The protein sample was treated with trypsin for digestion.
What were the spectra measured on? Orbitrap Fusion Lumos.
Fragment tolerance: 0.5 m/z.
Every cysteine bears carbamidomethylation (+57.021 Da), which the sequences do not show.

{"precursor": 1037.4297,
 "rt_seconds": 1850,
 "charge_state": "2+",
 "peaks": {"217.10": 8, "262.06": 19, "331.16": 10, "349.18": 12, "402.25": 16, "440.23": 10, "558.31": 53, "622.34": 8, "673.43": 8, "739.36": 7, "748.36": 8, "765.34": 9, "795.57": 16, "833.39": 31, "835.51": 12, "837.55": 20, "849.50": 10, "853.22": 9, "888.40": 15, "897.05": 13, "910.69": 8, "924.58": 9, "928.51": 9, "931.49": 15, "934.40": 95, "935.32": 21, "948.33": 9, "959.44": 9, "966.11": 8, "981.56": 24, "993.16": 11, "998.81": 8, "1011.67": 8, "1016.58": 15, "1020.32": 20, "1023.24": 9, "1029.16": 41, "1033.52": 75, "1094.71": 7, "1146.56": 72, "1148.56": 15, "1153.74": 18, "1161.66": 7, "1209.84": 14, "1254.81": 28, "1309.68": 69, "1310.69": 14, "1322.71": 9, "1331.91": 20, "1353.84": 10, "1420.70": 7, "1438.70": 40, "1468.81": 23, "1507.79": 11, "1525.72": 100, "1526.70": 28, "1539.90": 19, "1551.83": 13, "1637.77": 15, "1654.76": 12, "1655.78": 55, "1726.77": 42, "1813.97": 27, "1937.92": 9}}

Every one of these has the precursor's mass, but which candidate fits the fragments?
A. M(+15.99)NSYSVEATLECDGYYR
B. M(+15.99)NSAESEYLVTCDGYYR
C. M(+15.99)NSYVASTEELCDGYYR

Best fit: B
Matching the b and y ions to the spectrum gives 5 for A, 14 for B and 5 for C.

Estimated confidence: 0.99
Peaks accounted for: 558.31 = y4, 673.43 = y5, 833.39 = y6, 934.40 = y7, 1033.52 = y8, 1146.56 = y9, 1309.68 = y10, 1438.70 = y11, 1525.72 = y12, 1654.76 = y13, 262.06 = b2, 349.18 = b3, 765.34 = b7, 928.51 = b8, 1420.70 = y11-H2O, 1507.79 = y12-H2O, 1637.77 = y13-NH3, 331.16 = b3-H2O, 402.25 = b4-H2O, 748.36 = b7-NH3, 935.32 = y7 13C, 1310.69 = y10 13C, 1526.70 = y12 13C